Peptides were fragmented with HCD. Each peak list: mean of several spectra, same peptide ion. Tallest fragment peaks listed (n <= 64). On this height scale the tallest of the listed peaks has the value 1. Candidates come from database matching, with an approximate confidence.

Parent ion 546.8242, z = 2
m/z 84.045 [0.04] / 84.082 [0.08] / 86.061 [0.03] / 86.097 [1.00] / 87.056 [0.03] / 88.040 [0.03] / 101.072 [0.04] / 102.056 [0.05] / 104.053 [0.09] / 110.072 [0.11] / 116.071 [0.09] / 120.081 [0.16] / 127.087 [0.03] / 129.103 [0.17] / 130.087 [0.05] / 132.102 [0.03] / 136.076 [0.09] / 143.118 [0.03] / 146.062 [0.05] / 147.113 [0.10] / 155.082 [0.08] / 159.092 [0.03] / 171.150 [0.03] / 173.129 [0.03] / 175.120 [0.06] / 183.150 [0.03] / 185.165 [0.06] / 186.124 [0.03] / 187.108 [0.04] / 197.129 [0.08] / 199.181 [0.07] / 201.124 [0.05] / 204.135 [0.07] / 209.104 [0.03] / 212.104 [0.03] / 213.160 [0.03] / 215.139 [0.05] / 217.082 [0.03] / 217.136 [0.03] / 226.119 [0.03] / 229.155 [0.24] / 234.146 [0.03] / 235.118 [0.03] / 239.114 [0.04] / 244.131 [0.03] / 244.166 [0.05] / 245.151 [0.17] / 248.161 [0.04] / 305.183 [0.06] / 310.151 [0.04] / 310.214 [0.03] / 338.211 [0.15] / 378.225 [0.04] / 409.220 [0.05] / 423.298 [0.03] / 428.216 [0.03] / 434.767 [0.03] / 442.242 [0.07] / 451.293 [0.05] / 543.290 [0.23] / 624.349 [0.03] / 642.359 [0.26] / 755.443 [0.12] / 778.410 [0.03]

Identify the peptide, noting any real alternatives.
1. E(-18.01)ILLVTHASK [0.99]

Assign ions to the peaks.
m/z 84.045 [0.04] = a1+ / 84.082 [0.08] = imm K-NH3 / 86.061 [0.03] = unknown / 86.097 [1.00] = imm L/I / 87.056 [0.03] = unknown / 88.040 [0.03] = unknown / 101.072 [0.04] = unknown / 102.056 [0.05] = unknown / 104.053 [0.09] = unknown / 110.072 [0.11] = imm H / 116.071 [0.09] = unknown / 120.081 [0.16] = unknown / 127.087 [0.03] = unknown / 129.103 [0.17] = y1-H2O+ / 130.087 [0.05] = y1-NH3+ / 132.102 [0.03] = unknown / 136.076 [0.09] = unknown / 143.118 [0.03] = unknown / 146.062 [0.05] = unknown / 147.113 [0.10] = y1+ / 155.082 [0.08] = unknown / 159.092 [0.03] = unknown / 171.150 [0.03] = unknown / 173.129 [0.03] = internal-VT-CO / 175.120 [0.06] = unknown / 183.150 [0.03] = unknown / 185.165 [0.06] = internal-LV-CO / 186.124 [0.03] = unknown / 187.108 [0.04] = unknown / 197.129 [0.08] = a2+ / 199.181 [0.07] = unknown / 201.124 [0.05] = internal-VT / 204.135 [0.07] = unknown / 209.104 [0.03] = internal-HA / 212.104 [0.03] = unknown / 213.160 [0.03] = internal-LV / 215.139 [0.05] = unknown / 217.082 [0.03] = unknown / 217.136 [0.03] = unknown / 226.119 [0.03] = unknown / 229.155 [0.24] = unknown / 234.146 [0.03] = y2+ / 235.118 [0.03] = unknown / 239.114 [0.04] = internal-TH / 244.131 [0.03] = unknown / 244.166 [0.05] = unknown / 245.151 [0.17] = unknown / 248.161 [0.04] = unknown / 305.183 [0.06] = y3+ / 310.151 [0.04] = internal-THA / 310.214 [0.03] = a3+ / 338.211 [0.15] = b3+ / 378.225 [0.04] = y7++ / 409.220 [0.05] = internal-VTHA / 423.298 [0.03] = a4+ / 428.216 [0.03] = unknown / 434.767 [0.03] = y8++ / 442.242 [0.07] = y4+ / 451.293 [0.05] = b4+ / 543.290 [0.23] = y5+ / 624.349 [0.03] = y6-H2O+ / 642.359 [0.26] = y6+ / 755.443 [0.12] = y7+ / 778.410 [0.03] = unknown

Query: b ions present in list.
b3 and b4.

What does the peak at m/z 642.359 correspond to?
You are looking at y6+ at m/z 642.359, which corresponds to the last 6 residues (VTHASK), charge 1+.